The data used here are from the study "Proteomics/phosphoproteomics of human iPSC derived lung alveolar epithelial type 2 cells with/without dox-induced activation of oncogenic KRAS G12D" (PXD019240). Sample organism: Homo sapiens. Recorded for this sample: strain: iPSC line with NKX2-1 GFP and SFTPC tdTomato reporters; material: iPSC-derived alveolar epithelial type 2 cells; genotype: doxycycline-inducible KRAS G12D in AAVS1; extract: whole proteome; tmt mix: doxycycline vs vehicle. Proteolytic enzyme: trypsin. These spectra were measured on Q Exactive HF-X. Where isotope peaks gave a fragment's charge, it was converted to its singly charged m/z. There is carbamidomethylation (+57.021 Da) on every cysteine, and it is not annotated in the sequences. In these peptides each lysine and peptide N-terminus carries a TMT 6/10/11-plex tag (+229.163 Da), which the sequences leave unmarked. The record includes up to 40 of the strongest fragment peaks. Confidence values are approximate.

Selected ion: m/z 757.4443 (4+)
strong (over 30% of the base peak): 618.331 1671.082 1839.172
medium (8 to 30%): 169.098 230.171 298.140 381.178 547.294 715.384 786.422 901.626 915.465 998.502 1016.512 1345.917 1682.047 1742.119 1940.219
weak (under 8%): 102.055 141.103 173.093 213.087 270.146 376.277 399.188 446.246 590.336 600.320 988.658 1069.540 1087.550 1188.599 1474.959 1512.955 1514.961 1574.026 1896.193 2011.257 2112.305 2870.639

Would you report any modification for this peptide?
No, none.

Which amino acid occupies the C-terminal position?
Lysine, i.e. K.

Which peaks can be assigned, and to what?
376.28 y1 +K; 901.63 y4 +PAK; 988.66 y5 +S; 1345.92 y6 +K; 1474.96 y7 +E; 1574.03 y8 +V; 1671.08 y9 +P; 1742.12 y10 +A; 1839.17 y11 +P; 1940.22 y12 +T; 2011.26 y13 +A; 2112.31 y14 +T; 446.25 b2 +SE; 547.29 b3 +T; 618.33 b4 +A; 715.38 b5 +P; 786.42 b6 +A; 915.47 b7 +E; 1016.51 b8 +T; 1087.55 b9 +A; 1188.60 b10 +T; 600.32 b4-H2O; 998.50 b8-H2O; 1069.54 b9-H2O; 590.34 a4; 141.10 internal-AP-CO; 169.10 internal-AP; 173.09 internal-TA; 270.15 internal-TAP; 298.14 internal-PAE; 399.19 internal-ETAP; 102.06 immonium E; 230.17 cleaved tag

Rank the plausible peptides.
SETAPAETATPAPVEKSPAKK
How sure: 99%